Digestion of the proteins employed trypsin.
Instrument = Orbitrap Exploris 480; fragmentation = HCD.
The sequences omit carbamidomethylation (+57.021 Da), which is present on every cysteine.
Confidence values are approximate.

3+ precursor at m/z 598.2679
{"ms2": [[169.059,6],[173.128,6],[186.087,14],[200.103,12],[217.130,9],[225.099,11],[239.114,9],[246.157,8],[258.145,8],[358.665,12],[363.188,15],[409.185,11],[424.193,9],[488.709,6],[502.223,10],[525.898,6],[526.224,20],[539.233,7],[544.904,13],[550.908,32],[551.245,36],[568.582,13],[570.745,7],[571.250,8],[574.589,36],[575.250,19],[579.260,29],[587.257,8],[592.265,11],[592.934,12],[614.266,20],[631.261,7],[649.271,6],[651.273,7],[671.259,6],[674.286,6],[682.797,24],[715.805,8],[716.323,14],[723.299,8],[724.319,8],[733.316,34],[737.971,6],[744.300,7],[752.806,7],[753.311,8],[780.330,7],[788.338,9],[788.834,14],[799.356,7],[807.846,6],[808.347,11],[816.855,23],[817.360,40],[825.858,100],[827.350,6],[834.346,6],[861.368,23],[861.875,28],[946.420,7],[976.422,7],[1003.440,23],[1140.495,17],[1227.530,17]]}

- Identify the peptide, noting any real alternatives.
  * AAGQTHSHGETHSESEK (very strong, 99%)

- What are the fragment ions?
  186.087,internal-GQ
200.103,b3
225.099,internal-HS
239.114,internal-TH
258.145,y2-H2O
358.665,y6++
363.188,y3
409.185,y7++
424.193,b9++
488.709,b10++
502.223,y9++
539.233,b11++
550.908,y15+++
551.245,y15+++ 13C
570.745,y10++
571.250,y10++ 13C
574.589,y16+++
579.260,y5
592.265,precursor-H2O+++
614.266,y11++
651.273,b13++
674.286,y12-NH3++
682.797,y12++
715.805,b14++
716.323,y6
724.319,y13-H2O++
733.316,y13++
788.338,y14-H2O++
788.834,y14-NH3++
799.356,y7-H2O
816.855,y15-H2O++
817.360,y7
825.858,y15++
861.368,y16++
861.875,y16++ 13C
946.420,y8
976.422,b10
1003.440,y9
1140.495,y10
1227.530,y11